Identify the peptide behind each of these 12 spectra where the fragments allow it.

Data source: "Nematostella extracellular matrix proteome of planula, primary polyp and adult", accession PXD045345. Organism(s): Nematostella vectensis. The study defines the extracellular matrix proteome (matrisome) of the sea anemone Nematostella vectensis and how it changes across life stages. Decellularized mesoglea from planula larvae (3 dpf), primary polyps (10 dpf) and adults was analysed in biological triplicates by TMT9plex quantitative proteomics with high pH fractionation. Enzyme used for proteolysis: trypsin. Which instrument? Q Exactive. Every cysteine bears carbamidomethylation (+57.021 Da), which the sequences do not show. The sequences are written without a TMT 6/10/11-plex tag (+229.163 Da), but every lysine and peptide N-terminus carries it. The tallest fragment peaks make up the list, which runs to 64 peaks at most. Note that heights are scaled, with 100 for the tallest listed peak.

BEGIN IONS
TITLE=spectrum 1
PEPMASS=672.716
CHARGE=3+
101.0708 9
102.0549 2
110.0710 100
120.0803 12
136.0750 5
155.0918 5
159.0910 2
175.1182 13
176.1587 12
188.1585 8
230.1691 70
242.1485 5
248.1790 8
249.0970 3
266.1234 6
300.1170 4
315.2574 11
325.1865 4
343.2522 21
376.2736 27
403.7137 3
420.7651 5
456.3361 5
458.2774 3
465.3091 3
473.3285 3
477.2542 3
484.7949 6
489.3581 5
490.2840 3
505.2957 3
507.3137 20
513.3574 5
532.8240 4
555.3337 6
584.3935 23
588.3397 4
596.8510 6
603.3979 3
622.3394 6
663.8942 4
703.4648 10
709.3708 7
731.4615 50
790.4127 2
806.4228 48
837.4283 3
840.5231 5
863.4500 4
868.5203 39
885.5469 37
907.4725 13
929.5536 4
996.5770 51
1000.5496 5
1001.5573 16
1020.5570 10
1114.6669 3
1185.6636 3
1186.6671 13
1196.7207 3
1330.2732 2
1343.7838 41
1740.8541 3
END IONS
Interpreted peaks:
110.0710 imm H
230.1691 intact tag
996.5770 b7
731.4615 b5
806.4228 y5
868.5203 b6
376.2736 y1
584.3935 b4
343.2522 b1
507.3137 y2
907.4725 y6
120.0803 imm F
315.2574 a1
703.4648 a5
1020.5570 y7
101.0708 imm Q
709.3708 y4
622.3394 y3
596.8510 b9-H2O++
266.1234 internal HQ
555.3337 b8++
242.1485 internal QL
840.5231 a6
456.3361 b2
513.3574 b3
300.1170 internal PSD
403.7137 y5++
490.2840 y2-NH3
Best hit: LLGAFHQLTPSDMK (99%)
Order not fixed by the main ion series: none

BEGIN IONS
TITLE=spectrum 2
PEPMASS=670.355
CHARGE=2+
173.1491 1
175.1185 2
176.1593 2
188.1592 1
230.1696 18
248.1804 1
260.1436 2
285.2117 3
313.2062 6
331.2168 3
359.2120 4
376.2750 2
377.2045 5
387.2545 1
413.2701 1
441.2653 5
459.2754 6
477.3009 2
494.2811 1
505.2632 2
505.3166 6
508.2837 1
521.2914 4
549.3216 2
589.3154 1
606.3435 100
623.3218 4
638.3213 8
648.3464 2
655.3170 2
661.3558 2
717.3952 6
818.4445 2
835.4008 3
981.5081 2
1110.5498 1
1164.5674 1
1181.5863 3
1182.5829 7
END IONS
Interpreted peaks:
230.1696 intact tag
717.3952 y4
505.3166 y2
359.2120 b1
623.3218 b3
835.4008 b5
331.2168 a1
376.2750 y1
818.4445 y5
981.5081 y6
661.3558 prec-H2O++
494.2811 a2
Best hit: EYTPDEK (75%)

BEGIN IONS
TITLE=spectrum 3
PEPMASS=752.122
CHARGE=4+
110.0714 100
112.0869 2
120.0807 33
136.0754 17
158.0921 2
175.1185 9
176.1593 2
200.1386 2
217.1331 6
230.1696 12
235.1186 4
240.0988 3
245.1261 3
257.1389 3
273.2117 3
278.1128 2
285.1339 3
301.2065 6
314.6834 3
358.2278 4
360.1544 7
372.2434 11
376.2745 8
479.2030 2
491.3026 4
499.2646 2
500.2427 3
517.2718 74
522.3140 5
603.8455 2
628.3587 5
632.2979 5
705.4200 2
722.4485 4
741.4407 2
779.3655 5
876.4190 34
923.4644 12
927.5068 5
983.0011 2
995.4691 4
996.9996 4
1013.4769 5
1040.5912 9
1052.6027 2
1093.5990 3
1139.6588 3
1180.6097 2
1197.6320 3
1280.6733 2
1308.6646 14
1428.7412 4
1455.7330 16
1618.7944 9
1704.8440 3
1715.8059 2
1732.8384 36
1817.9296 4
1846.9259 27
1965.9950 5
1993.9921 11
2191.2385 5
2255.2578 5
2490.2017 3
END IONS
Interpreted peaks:
110.0714 imm H
517.2718 y5
1732.8384 b13
876.4190 y8
120.0807 imm F
136.0754 imm Y
1455.7330 b11
1308.6646 b10
923.4644 b14++
230.1696 intact tag
372.2434 b2
1618.7944 b12
175.1185 y1
360.1544 internal PFD
301.2065 b1
1013.4769 y9
779.3655 y7
632.2979 y6
235.1186 internal HP
996.9996 b15++
722.4485 b5
995.4691 y9-H2O
500.2427 y5-NH3
257.1389 internal FH-CO
285.1339 internal FH
1704.8440 a13
273.2117 a1
245.1261 y2-NH3
278.1128 internal YN
1180.6097 b9
158.0921 y1-NH3
499.2646 y5-H2O
112.0869 imm R-NH3
705.4200 b5-NH3
1715.8059 b13-NH3
1280.6733 a10
Best hit: AAPPRPSCNQFYNLFHPFDPSASR (99%)
Protein match: DDHD domain-containing protein (NEMVEDRAFT_v1g50123, A7S326) | Organism: Nematostella vectensis | Order not fixed by the main ion series: P3-R5, P6-N9, P20-S23

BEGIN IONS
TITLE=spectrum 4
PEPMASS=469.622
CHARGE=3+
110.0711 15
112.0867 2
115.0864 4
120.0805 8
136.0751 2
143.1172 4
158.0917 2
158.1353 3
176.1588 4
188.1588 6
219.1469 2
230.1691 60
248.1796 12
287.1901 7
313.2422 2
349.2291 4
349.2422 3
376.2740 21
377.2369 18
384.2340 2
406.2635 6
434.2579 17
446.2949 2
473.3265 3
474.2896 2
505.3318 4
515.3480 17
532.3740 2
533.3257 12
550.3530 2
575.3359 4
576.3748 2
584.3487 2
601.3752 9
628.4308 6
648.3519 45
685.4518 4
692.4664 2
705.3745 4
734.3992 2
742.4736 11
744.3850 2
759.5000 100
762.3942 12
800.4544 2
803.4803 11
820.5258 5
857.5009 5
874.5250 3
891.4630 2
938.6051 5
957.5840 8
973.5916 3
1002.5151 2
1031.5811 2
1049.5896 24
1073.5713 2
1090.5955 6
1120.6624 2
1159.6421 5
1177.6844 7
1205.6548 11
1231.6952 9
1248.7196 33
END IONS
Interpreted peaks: none made
Best hit: no reliable match

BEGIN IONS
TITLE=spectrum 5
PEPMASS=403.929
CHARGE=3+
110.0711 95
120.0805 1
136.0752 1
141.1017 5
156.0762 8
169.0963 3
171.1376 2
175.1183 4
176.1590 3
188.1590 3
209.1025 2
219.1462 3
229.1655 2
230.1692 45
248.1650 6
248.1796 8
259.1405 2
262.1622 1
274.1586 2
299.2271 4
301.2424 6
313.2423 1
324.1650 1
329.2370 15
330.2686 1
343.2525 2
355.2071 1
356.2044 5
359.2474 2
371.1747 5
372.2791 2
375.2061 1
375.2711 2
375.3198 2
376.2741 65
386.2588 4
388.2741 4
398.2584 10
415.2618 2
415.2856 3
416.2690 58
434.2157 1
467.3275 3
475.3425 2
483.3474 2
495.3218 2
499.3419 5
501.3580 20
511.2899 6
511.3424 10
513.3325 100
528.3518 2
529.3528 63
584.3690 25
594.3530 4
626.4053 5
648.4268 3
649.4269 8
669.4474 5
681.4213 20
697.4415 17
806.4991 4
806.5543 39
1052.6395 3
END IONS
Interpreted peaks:
513.3325 y2
110.0711 imm H
376.2741 y1
529.3528 b3
416.2690 b2
230.1692 intact tag
584.3690 y3
681.4213 y4
501.3580 a3
697.4415 b5
329.2370 b1
511.3424 b3-H2O
301.2424 a1
669.4474 a5
626.4053 b4
141.1017 internal PA-CO
388.2741 a2
169.0963 internal PA
209.1025 internal AH
359.2474 y1-NH3
495.3218 y2-H2O
Best hit: VSIPAHK (95%)
Order not fixed by the main ion series: none

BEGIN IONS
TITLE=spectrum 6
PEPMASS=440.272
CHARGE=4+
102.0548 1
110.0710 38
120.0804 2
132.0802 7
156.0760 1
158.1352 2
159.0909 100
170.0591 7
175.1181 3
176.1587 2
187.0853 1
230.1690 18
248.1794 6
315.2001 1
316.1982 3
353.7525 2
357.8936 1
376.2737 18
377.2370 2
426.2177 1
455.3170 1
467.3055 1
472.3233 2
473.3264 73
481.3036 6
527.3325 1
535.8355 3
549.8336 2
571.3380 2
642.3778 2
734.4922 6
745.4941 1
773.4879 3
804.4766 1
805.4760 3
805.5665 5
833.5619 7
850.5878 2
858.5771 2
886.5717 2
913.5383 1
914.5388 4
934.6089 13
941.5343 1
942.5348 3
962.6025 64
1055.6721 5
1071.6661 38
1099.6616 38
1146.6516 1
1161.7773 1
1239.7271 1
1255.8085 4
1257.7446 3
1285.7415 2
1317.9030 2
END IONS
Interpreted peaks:
159.0909 imm W
473.3264 y2
962.6025 b4
1071.6661 a5
110.0710 imm H
1099.6616 b5
376.2737 y1
230.1690 intact tag
934.6089 a4
833.5619 b3
734.4922 b2
805.5665 a3
1257.7446 a6
642.3778 y3-NH3
1285.7415 b6
120.0804 imm F
377.2370 b1
102.0548 imm E
455.3170 y2-H2O
Best hit: FKVEHWPK (95%)
Protein match: Gelsolin-like domain-containing protein (NEMVEDRAFT_v1g98476, A7RZ88) | Organism: Nematostella vectensis | Order not fixed by the main ion series: none

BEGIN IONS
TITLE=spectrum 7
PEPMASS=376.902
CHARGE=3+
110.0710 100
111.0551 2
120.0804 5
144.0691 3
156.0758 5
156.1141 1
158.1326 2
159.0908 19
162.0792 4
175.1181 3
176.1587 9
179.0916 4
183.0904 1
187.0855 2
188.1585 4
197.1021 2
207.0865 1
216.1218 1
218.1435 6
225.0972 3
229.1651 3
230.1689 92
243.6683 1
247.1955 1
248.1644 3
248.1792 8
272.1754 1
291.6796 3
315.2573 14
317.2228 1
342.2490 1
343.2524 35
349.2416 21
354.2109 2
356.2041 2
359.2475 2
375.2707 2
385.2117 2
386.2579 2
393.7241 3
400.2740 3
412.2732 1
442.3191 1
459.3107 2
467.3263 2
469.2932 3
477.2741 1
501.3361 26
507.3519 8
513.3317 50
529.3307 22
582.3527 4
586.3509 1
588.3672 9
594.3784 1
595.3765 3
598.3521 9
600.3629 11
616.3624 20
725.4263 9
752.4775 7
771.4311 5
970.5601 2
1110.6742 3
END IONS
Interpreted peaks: none made
Best hit: unidentified

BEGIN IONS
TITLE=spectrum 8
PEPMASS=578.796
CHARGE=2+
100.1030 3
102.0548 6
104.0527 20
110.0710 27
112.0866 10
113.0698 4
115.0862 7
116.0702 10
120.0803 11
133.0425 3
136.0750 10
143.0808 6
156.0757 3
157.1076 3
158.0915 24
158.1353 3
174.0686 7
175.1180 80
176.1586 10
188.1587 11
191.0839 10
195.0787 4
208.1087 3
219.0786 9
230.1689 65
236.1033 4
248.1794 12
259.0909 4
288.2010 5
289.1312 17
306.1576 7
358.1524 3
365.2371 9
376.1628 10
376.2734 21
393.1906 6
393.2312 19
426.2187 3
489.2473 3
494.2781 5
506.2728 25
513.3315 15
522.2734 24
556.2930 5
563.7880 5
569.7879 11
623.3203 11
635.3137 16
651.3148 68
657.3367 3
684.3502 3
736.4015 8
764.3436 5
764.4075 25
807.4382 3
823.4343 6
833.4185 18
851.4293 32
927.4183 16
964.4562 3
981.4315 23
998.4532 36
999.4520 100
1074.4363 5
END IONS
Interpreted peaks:
175.1180 y1
651.3148 b3
230.1689 intact tag
851.4293 b5
506.2728 y4
522.2734 b2
158.0915 y1-NH3
104.0527 imm M
393.2312 b1
833.4185 b5-H2O
289.1312 y2-NH3
635.3137 y5
569.7879 prec-H2O++
623.3203 a3
112.0866 imm R-NH3
376.1628 y3-NH3
191.0839 internal SM-CO
136.0750 imm Y
365.2371 a1
219.0786 internal SM
306.1576 y2
102.0548 imm E
823.4343 a5
393.1906 y3
494.2781 a2
259.0909 internal EE
964.4562 b6-H2O
157.1076 y1-H2O
489.2473 y4-NH3
Best hit: YEEISMR (95%)
Protein match: CUB domain-containing protein (NEMVEDRAFT_v1g217414, A7STU8) | Organism: Nematostella vectensis | Order not fixed by the main ion series: none

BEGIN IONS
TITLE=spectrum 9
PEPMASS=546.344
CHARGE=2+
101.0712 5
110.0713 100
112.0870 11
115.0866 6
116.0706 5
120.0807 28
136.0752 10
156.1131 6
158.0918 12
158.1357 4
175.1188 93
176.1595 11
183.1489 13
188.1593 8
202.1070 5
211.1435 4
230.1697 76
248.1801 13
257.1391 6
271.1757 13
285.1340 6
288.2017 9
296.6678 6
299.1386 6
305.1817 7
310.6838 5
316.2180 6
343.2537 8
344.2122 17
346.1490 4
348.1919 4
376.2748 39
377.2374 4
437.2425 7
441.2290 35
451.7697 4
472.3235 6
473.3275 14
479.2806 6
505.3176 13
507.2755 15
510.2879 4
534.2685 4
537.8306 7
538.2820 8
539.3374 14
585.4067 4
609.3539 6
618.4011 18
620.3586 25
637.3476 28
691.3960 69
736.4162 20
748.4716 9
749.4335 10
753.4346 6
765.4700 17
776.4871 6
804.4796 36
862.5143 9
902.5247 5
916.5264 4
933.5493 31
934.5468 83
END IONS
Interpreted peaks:
175.1188 y1
230.1697 intact tag
804.4796 b5
620.3586 b3
344.2122 b1
507.2755 b2
271.1757 y2-NH3
158.0918 y1-NH3
112.0870 imm R-NH3
136.0752 imm Y
288.2017 y2
748.4716 y6
537.8306 prec-NH3++
472.3235 y4
479.2806 a2
776.4871 a5
316.2180 a1
585.4067 y5
Best hit: NYLIALR (35%) / NYLIAIR (25%)
I/L variants: identical fragment masses.

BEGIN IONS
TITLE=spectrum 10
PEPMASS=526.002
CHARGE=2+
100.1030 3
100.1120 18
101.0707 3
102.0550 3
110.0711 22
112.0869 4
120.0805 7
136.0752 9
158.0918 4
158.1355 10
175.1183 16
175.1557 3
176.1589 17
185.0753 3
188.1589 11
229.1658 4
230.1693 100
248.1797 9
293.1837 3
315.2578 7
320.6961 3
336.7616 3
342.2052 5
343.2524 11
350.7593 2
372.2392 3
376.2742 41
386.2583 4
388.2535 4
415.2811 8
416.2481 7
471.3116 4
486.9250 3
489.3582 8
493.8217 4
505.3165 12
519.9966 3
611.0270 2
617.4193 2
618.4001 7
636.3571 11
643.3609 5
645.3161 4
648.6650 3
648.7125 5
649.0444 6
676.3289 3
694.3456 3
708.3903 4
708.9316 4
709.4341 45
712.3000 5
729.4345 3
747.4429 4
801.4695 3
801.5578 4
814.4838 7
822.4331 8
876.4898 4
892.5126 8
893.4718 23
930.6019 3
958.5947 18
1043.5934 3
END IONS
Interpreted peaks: none made
Best hit: not identified

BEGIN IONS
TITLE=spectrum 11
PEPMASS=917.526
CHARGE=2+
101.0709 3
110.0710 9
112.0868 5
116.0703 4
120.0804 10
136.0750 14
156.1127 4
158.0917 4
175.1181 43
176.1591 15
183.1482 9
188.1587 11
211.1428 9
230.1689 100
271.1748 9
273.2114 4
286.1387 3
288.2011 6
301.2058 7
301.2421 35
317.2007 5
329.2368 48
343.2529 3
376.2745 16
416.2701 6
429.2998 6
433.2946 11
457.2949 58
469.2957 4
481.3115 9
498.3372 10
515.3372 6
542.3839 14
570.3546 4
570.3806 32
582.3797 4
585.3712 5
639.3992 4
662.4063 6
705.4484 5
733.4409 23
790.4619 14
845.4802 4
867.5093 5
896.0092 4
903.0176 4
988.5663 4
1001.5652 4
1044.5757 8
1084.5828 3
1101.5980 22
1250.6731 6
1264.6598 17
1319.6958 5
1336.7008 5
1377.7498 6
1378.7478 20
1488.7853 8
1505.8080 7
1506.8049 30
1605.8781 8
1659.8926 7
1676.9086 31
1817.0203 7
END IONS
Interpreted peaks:
230.1689 intact tag
457.2949 b2
329.2368 b1
175.1181 y1
301.2421 a1
570.3806 b3
733.4409 b4
1101.5980 y10
1264.6598 y11
790.4619 b5
136.0750 imm Y
542.3839 a3
498.3372 y4
120.0804 imm F
211.1428 internal PI
481.3115 y4-NH3
271.1748 y2-NH3
183.1482 internal PI-CO
1488.7853 y13-NH3
1044.5757 y9
1505.8080 y13
429.2998 a2
288.2011 y2
1377.7498 y12
1336.7008 b10
585.3712 y5
112.0868 imm R-NH3
705.4484 a4
158.0917 y1-NH3
988.5663 b7
1084.5828 b8-H2O
101.0709 imm Q
Best hit: VQLYGPTNFSPIIR (99%)
Protein match: C2 domain-containing protein (NEMVEDRAFT_v1g241105, A7RW53) | Organism: Nematostella vectensis | Order not fixed by the main ion series: P6-T7, N8-F9, P11-I12

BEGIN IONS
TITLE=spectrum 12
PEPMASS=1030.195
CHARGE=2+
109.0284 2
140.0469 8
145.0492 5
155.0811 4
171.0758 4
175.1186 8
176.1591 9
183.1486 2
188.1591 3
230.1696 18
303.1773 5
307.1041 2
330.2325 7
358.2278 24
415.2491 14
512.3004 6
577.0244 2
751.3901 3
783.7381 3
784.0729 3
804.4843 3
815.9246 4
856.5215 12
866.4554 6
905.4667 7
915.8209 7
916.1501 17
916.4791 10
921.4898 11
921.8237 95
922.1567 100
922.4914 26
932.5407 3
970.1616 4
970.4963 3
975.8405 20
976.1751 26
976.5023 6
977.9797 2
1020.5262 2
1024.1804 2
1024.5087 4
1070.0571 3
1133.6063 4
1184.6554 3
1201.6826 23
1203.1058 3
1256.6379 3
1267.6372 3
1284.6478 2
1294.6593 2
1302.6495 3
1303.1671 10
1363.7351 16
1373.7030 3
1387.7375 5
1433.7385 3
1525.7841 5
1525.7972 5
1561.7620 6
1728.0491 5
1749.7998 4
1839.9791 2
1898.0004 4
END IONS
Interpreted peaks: none made
Best hit: none found